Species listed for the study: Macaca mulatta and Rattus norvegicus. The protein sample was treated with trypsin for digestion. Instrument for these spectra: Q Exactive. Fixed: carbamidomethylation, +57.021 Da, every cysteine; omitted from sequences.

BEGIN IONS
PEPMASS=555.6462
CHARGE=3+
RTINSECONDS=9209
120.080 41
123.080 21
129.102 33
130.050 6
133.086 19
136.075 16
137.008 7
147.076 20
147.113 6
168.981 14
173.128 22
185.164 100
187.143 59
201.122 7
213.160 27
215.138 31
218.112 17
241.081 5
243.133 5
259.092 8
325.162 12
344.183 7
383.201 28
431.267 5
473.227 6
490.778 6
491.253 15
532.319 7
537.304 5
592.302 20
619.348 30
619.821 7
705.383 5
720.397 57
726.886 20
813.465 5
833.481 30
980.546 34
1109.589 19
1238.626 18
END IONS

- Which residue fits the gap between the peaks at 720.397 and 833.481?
  The difference is 113.084, which corresponds to leucine or isoleucine (L/I), residue mass 113.084.

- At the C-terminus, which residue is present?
  K, lysine.

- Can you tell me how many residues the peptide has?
  Its length is 14 residues.

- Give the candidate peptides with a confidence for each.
  LVTLEEFLTSTQRK
Reliability: very high, 99%

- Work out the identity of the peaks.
  imm F = 120.080; y_1-H2O = 129.102; y_1 = 147.113; internal VT-CO = 173.128; a_2 = 185.164; internal TL-CO = 187.143; internal VT = 201.122; b_2 = 213.160; internal TL = 215.138; internal EE-H2O = 241.081; internal LE = 243.133; internal EE = 259.092; internal TLE = 344.183; y_3 = 431.267; y_8^2 = 490.778; y_4 = 532.319; y_5 = 619.348; y_10^2 = 619.821; y_6 = 720.397; y_12^2 = 726.886; y_7 = 833.481; y_8 = 980.546; y_9 = 1109.589; y_10 = 1238.626

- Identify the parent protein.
  Nucleobindin-1 (NUCB1, F6ZVE3, Macaca mulatta), residues 311 to 324 (other genes whose proteins hold it: 1).

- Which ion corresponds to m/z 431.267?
  m/z 431.267 is y_3: the last 3 residues (QRK), charge 1+.

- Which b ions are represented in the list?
  b2.

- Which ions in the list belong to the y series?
  y1, y3, y4, y5, y6, y7, y8, y9, y10 and y12.